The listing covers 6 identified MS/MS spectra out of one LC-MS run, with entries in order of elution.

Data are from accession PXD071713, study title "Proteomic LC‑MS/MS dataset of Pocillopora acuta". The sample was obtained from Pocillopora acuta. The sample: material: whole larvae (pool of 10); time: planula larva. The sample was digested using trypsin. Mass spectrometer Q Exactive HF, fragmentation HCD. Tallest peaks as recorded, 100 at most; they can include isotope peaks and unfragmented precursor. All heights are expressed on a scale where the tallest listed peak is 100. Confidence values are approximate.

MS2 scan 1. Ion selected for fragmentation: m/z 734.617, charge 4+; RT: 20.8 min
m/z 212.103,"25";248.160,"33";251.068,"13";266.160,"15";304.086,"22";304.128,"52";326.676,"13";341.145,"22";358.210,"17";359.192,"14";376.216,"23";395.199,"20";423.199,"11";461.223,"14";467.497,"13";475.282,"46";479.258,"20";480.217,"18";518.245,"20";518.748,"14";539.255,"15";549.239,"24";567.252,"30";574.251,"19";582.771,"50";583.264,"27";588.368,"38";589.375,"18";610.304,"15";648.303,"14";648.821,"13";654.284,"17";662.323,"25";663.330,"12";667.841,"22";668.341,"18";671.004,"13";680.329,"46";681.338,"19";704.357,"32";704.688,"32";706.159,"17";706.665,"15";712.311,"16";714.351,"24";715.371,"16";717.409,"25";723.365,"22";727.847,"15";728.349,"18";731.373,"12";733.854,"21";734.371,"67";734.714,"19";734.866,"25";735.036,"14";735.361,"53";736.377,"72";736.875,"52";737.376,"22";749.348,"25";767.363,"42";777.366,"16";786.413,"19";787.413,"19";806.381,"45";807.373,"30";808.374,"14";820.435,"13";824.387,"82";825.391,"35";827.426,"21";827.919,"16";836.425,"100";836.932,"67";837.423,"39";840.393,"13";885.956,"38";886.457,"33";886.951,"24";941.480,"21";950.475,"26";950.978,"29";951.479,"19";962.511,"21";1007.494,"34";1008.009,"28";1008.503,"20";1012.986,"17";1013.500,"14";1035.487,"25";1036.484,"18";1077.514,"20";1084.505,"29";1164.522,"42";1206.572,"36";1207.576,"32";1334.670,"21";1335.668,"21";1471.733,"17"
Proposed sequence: IDGHGSISGPNEVTVHKEDGSTEIVQTK isolated at M+1 (secure, 99%)
Ion assignments: 212.10 is b4++, 248.16 is y2+, 266.16 is int HK, 341.15 is int PNE, 358.21 is y3-H2O+, 359.19 is y3-NH3+, 376.22 is y3+, 423.20 is b4+, 461.22 is b10++, 475.28 is y4+, 480.22 is b5+, 518.25 is b11++, 518.75 is b11++ 13C, 539.26 is a6+, 549.24 is b6-H2O+, 567.25 is b6+, 574.25 is b12-NH3++, 582.77 is b12++, 588.37 is y5+, 589.38 is y5+ 13C, 662.32 is b7-H2O+, 663.33 is b7-H2O+ 13C, 667.84 is y12++, 668.34 is y12++ 13C, 680.33 is b7+, 681.34 is b7+ 13C, 704.36 is y19+++, 704.69 is y19+++ 13C, 717.41 is y6+, 723.37 is y20+++, 727.85 is y13-NH3++, 728.35 is y13-NH3++ 13C, 736.38 is y13++, 736.88 is y13++ 13C, 737.38 is y13++ 13C2, 749.35 is b8-H2O+, 767.36 is b8+, 806.38 is b9-H2O+, 824.39 is b9+, 825.39 is b9+ 13C, 827.43 is y15-H2O++, 836.43 is y15++, 836.93 is y15++ 13C, 885.96 is y16++, 886.46 is y16++ 13C, 886.95 is y16++ 13C2, 941.48 is y17-H2O++, 950.48 is y17++, 950.98 is y17++ 13C, 951.48 is y17++ 13C2, 962.51 is y9+, 1007.49 is y18++, 1035.49 is b11+, 1036.48 is b11+ 13C, 1164.52 is b12+, 1206.57 is y11+, 1207.58 is y11+ 13C, 1334.67 is y12+, 1335.67 is y12+ 13C, 1471.73 is y13+

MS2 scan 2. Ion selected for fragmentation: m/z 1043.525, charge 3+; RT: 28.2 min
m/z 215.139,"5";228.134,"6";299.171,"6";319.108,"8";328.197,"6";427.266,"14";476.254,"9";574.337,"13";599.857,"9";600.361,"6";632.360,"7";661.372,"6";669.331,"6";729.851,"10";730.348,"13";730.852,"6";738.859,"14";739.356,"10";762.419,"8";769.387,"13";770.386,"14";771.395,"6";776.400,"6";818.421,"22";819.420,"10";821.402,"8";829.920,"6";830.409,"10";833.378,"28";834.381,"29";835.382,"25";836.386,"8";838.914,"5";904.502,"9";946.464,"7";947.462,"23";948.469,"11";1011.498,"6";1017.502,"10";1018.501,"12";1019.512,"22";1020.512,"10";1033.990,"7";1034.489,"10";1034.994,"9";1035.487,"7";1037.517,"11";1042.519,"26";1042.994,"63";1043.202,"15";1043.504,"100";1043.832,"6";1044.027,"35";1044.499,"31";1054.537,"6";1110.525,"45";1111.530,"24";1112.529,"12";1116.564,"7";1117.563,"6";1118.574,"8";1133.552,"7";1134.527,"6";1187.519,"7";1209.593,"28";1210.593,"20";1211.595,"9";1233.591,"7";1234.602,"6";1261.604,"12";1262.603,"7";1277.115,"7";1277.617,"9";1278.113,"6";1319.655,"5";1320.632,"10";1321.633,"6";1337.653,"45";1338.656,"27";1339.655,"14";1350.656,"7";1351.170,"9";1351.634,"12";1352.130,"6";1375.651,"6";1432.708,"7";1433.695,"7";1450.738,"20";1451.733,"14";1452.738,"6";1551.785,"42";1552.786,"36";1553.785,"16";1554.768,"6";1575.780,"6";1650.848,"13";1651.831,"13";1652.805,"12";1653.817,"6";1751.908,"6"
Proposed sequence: KAQVFSTAADNQNTVTIQVYEGERPMTK isolated at M+2 (secure, 99%)
Ion assignments: 215.14 is int TI, 228.13 is int QV, 299.17 is int AQV, 328.20 is b3+, 427.27 is b4+, 476.25 is y4+, 574.34 is b5+, 632.36 is y5+, 661.37 is b6+, 669.33 is y11++, 729.85 is b14-H2O++, 730.35 is b14-NH3++, 730.85 is b14-NH3++ 13C, 738.86 is b14++, 739.36 is b14++ 13C, 762.42 is b7+, 776.40 is y13++, 818.42 is y7+, 819.42 is y7+ 13C, 829.92 is b16-H2O++, 830.41 is b16-NH3++, 838.91 is b16++, 904.50 is b9+, 947.46 is y8+, 948.47 is y8+ 13C, 1019.51 is b10+, 1020.51 is b10+ 13C, 1054.54 is y18++, 1110.53 is y9+, 1111.53 is y9+ 13C, 1112.53 is y9+ 13C2, 1133.55 is b11+, 1209.59 is y10+, 1210.59 is y10+ 13C, 1211.60 is y10+ 13C2, 1233.59 is y22++, 1261.60 is b12+, 1262.60 is b12+ 13C, 1277.12 is y23++, 1277.62 is y23++ 13C, 1278.11 is y23++ 13C2, 1319.66 is y11-H2O+, 1320.63 is y11-NH3+, 1321.63 is y11-NH3+ 13C, 1337.65 is y11+, 1338.66 is y11+ 13C, 1339.66 is y11+ 13C2, 1350.66 is y24++, 1351.17 is y24++ 13C, 1375.65 is b13+, 1432.71 is y12-H2O+, 1450.74 is y12+, 1451.73 is y12+ 13C, 1452.74 is y12+ 13C2, 1551.79 is y13+, 1552.79 is y13+ 13C, 1553.79 is y13+ 13C2, 1575.78 is b15+, 1650.85 is y14+, 1751.91 is y15+

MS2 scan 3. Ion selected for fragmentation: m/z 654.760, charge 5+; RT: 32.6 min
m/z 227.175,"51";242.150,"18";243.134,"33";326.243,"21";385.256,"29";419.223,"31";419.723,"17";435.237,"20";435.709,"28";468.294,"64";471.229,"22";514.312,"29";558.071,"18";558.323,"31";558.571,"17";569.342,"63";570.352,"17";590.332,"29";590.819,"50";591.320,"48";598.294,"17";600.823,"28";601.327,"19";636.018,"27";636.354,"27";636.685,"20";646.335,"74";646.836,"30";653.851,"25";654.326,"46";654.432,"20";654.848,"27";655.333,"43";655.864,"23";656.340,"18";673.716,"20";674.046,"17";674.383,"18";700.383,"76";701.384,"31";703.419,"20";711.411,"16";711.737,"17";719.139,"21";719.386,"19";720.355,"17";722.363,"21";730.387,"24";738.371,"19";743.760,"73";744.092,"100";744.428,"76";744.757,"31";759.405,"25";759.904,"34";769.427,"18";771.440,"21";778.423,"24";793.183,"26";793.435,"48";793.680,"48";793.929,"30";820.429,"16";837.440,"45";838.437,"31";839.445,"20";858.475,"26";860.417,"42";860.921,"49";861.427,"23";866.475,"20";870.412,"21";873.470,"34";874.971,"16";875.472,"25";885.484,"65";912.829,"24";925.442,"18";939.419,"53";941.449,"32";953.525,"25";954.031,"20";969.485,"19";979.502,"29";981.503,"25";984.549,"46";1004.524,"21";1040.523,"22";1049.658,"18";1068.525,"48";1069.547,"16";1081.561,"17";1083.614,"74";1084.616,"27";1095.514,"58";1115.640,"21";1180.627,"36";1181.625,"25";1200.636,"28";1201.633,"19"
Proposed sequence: VPSLHYGTNAPLLHVRPHVPFVHMTPPVR isolated at M+1 (secure, 99%)
Ion assignments: 419.22 is y7++, 419.72 is y7++ 13C, 435.24 is int PSLH, 468.29 is y4+, 569.34 is y5+, 590.33 is y15+++, 590.82 is y10++, 591.32 is y10++ 13C, 636.02 is y16+++, 636.35 is y16+++ 13C, 636.69 is y16+++ 13C2, 673.72 is y17+++, 674.05 is y17+++ 13C, 674.38 is y17+++ 13C2, 700.38 is y6+, 701.38 is y6+ 13C, 711.41 is y18+++, 743.76 is y19+++, 744.09 is y19+++ 13C, 744.43 is y19+++ 13C2, 744.76 is y19+++ 13C3, 778.42 is b21+++, 820.43 is y7-NH3+, 837.44 is y7+, 838.44 is y7+ 13C, 839.45 is y7+ 13C2, 953.53 is y16++, 954.03 is y16++ 13C, 969.49 is b9+, 1040.52 is b10+, 1180.63 is y10+, 1181.63 is y10+ 13C

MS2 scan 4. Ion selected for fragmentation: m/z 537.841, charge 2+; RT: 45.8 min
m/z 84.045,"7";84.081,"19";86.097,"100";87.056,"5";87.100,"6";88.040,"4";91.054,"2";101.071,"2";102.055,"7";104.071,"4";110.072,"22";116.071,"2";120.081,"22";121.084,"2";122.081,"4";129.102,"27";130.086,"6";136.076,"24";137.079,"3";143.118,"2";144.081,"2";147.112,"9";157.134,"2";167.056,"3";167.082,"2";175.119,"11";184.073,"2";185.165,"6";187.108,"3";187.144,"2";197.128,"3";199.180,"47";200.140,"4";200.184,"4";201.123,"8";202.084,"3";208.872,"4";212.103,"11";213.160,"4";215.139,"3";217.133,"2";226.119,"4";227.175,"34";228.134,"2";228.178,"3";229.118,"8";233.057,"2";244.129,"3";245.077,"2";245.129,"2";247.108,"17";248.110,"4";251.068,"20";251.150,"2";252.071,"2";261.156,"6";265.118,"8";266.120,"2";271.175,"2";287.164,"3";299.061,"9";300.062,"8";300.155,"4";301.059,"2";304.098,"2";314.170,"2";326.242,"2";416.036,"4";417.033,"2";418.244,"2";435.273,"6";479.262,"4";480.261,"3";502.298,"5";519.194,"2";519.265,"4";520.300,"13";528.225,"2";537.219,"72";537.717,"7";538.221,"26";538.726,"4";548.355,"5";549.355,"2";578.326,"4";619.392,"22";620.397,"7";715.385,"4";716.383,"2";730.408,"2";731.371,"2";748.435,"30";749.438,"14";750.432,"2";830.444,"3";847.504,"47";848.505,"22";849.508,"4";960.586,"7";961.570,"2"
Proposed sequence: LLVEALFIR isolated at M+1 (secure, 99%)
Ion assignments: 84.05 is Imm-E-H2O, 86.10 is Imm-L/I, 87.10 is Imm-L/I 13C, 102.06 is Imm-E, 120.08 is Imm-F, 121.08 is Imm-F 13C, 175.12 is y1+, 185.17 is int LV-CO, 199.18 is a2+, 200.18 is a2+ 13C, 201.12 is int VE-CO, 213.16 is int LV, 227.18 is b2+, 228.18 is b2+ 13C, 229.12 is int VE, 271.18 is y2-NH3+, 300.16 is int VEA, 314.17 is int EAL, 326.24 is b3+, 418.24 is y3-NH3+, 435.27 is y3+, 548.36 is y4+, 549.36 is y4+ 13C, 619.39 is y5+, 620.40 is y5+ 13C, 748.44 is y6+, 749.44 is y6+ 13C, 847.50 is y7+, 848.51 is y7+ 13C, 849.51 is y7+ 13C2, 960.59 is y8+

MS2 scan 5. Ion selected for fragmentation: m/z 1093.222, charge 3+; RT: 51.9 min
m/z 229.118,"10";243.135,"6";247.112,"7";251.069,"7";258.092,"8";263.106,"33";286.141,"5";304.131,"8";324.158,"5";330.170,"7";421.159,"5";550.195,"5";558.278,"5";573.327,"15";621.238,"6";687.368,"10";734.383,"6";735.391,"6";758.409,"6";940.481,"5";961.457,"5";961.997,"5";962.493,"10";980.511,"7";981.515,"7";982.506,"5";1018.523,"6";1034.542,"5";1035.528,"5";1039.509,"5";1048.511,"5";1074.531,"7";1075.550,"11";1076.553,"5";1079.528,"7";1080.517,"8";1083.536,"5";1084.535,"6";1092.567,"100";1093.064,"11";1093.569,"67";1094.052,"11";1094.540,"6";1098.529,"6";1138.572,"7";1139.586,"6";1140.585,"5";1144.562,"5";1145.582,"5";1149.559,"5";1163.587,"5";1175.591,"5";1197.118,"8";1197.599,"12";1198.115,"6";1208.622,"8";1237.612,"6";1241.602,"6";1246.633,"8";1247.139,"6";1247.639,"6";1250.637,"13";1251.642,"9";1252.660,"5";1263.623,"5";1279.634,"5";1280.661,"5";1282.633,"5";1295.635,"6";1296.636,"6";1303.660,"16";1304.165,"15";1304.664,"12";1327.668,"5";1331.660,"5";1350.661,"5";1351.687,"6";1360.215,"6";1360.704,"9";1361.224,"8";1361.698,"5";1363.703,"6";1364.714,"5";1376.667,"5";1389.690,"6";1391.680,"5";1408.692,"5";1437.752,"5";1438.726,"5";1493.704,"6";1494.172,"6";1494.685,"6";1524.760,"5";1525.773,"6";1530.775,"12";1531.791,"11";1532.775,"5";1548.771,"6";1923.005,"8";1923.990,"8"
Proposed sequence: VESELLNVDELISTNEKLSEYLANPTLDK isolated at M+1 (probable, 95%) or VESELLN[Deamidated]VDELISTNEKLSEYLANPTLDK (outside chance, 5%)
The 1 Da shift has two readings: isotope or deamidation.
Ion assignments (first sequence): 229.12 is b2+, 558.28 is b5+, 573.33 is y5+, 687.37 is y6+, 758.41 is y7+, 962.00 is y17++, 962.49 is y17++ 13C, 1018.52 is y18++, 1034.54 is y9+, 1145.58 is y10-H2O+, 1163.59 is y10+, 1197.12 is y21++, 1237.61 is y22-H2O++, 1241.60 is b11+, 1246.63 is y22++, 1247.14 is y22++ 13C, 1247.64 is y22++ 13C2, 1250.64 is y11+, 1251.64 is y11+ 13C, 1295.64 is b23++, 1303.66 is y23++, 1304.17 is y23++ 13C, 1304.66 is y23++ 13C2, 1351.69 is y24-NH3++, 1360.22 is y24++, 1363.70 is y12+, 1364.71 is y12+ 13C, 1524.76 is y27++, 1525.77 is b14-NH3+, 1923.01 is y17+

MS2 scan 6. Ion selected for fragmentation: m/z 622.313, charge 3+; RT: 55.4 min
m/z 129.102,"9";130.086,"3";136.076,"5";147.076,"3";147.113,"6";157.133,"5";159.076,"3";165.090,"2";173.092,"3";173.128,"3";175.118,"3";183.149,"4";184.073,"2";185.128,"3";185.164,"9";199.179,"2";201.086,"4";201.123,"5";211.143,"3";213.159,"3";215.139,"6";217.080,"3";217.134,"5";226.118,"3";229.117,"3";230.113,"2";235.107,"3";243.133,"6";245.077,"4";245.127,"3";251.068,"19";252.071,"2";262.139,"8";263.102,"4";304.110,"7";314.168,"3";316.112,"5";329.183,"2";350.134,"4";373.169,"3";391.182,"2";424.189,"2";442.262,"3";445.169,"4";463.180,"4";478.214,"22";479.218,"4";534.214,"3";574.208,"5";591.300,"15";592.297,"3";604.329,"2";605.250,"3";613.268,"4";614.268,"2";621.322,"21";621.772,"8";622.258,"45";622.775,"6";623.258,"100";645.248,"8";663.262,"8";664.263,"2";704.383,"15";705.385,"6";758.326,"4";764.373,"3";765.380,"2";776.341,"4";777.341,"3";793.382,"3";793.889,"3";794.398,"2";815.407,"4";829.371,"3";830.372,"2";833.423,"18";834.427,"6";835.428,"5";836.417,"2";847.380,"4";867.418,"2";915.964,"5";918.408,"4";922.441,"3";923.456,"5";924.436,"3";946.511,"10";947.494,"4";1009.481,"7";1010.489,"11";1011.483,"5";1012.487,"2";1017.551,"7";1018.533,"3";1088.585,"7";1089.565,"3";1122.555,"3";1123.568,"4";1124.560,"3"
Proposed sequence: EAFDEAIAALELLSEDK isolated at M+1 (secure, 99%)
Ion assignments: 129.10 is y1-H2O+, 130.09 is y1-NH3+, 147.11 is y1+, 157.13 is int AI-CO, 173.09 is a2+, 173.13 is int LS-CO, 185.13 is int AI, 201.09 is b2+, 201.12 is int LS, 215.14 is int LE-CO, 217.08 is int SE, 235.11 is int FD-CO, 243.13 is int LE, 245.08 is int DE, 262.14 is y2+, 263.10 is int FD, 314.17 is int EAI, 316.11 is int DEA, 373.17 is y3-H2O+, 391.18 is y3+, 445.17 is b4-H2O+, 463.18 is b4+, 478.21 is y4+, 479.22 is y4+ 13C, 574.21 is b5-H2O+, 591.30 is y5+, 645.25 is b6-H2O+, 663.26 is b6+, 664.26 is b6+ 13C, 704.38 is y6+, 705.39 is y6+ 13C, 758.33 is b7-H2O+, 776.34 is b7+, 777.34 is b7+ 13C, 815.41 is y7-H2O+, 829.37 is b8-H2O+, 830.37 is b8-H2O+ 13C, 833.42 is y7+, 834.43 is y7+ 13C, 835.43 is y7+ 13C2, 847.38 is b8+, 918.41 is b9+, 946.51 is y8+, 1017.55 is y9+, 1088.59 is y10+